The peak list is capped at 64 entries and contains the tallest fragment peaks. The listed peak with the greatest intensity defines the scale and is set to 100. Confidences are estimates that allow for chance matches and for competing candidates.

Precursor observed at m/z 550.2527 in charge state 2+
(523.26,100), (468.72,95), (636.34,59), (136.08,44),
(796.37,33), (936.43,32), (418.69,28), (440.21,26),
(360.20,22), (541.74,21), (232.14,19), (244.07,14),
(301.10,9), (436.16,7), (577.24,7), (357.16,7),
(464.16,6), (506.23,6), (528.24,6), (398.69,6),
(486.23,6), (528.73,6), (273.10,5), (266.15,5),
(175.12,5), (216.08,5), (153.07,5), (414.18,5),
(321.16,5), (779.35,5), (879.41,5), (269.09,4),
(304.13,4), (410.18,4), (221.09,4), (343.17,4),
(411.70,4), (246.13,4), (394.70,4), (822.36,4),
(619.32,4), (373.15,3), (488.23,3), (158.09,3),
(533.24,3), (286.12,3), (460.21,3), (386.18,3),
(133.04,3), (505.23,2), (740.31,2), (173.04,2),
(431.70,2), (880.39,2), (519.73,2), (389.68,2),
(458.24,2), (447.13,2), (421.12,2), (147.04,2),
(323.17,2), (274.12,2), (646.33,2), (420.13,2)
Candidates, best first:
  YGT[-18.0106]C[+57.0215]IYQGR (fairly confident)
Molecular formula: C48H70N14O14S
Monoisotopic mass: 1098.4917 Da
Mass error: -0.7 ppm
Explained intensity: 82%
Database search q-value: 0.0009
Residues the ladder does not order: none
Annotation: 133.04 immonium C(cam) | 136.08 immonium Y | 158.09 y1-NH3 | 175.12 y1 | 216.08 T[-18.0106]C[+57.0215]-CO internal | 221.09 b2 | 232.14 y2 | 244.07 T[-18.0106]C[+57.0215] internal | 246.13 C[+57.0215]I-CO internal | 274.12 C[+57.0215]I internal | 301.10 GT[-18.0106]C[+57.0215] internal | 304.13 b3 | 343.17 y3-NH3 | 357.16 T[-18.0106]C[+57.0215]I internal | 360.20 y3 | 398.69 y6²⁺ | 414.18 GT[-18.0106]C[+57.0215]I internal | 431.70 y7-NH3²⁺ | 436.16 a4 | 440.21 y7²⁺ | 464.16 b4 | 468.72 y8²⁺ | 506.23 y4-NH3 | 523.26 y4 | 541.74 parent-NH3²⁺ | 577.24 b5 | 619.32 y5-NH3 | 636.34 y5 | 740.31 b6 | 779.35 y6-NH3 | 796.37 y6 | 879.41 y7 | 936.43 y8

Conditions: Organism: Homo sapiens. Sample conditions: material: colon biopsy tissue; clinical group: severe ulcerative colitis; treatment: none (no infliximab history). Protease: trypsin. MS instrument: Orbitrap Exploris 480 | fragmentation: HCD.